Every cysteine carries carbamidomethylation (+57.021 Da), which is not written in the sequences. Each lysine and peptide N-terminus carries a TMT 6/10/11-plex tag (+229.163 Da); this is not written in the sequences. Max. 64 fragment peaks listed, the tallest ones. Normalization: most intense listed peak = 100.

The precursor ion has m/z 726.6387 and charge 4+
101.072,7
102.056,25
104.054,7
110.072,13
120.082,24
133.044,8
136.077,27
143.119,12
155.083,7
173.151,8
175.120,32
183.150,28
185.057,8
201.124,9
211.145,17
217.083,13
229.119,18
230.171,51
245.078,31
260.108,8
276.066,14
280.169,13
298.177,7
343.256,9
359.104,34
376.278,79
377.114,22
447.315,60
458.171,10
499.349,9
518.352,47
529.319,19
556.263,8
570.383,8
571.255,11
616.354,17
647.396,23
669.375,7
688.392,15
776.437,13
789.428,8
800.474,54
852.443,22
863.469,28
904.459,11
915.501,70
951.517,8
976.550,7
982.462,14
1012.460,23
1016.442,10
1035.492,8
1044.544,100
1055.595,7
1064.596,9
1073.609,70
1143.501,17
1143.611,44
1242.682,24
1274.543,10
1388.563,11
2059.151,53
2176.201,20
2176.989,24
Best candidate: IADSALDEVVVCDTIPLSEEAAK [99%]
Mods: only the fixed ones | Elemental formula: C120[13C]8H213N27[15N]2O44S | Mass error: +0.2 ppm | Bonds covered: 16 of 22 | Taxon: Cupriavidus necator | Residues the ladder does not order: A2-D3, A5-L6, V11-I15
Peak labels: 102.06 [E immonium] | 133.04 [C(cam) immonium] | 183.15 [internal IP-CO] | 201.12 [internal LS] | 211.15 [internal IP] | 217.08 [internal DT] | 229.12 [internal LD] | 230.17 [cleaved tag] | 245.08 [internal DE] | 260.11 [internal VC] | 276.07 [internal CD] | 280.17 [internal PLS-H2O] | 298.18 [internal PLS] | 343.26 [b1] | 359.10 [internal CDT-H2O] | 376.28 [y1] | 377.11 [internal CDT] | 447.32 [y2] | 518.35 [y3] | 529.32 [b3] | 556.26 [internal PLSEE] | 616.35 [b4] | 647.40 [y4] | 669.38 [b5-H2O] | 776.44 [y5] | 800.47 [b6] | 863.47 [y6] | 915.50 [b7] | 976.55 [y7] | 1044.54 [b8] | 1055.60 [y8-H2O] | 1073.61 [y8] | 1143.61 [b9] | 1242.68 [b10]

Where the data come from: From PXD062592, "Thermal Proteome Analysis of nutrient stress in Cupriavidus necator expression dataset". Source organism: Cupriavidus necator H16. Experimental condition: strain: H16; material: cells. Digestion enzyme: trypsin. Which instrument? Q Exactive. These are deconvoluted peaks, so an ion of higher charge, the precursor included, can appear at its 1+ m/z.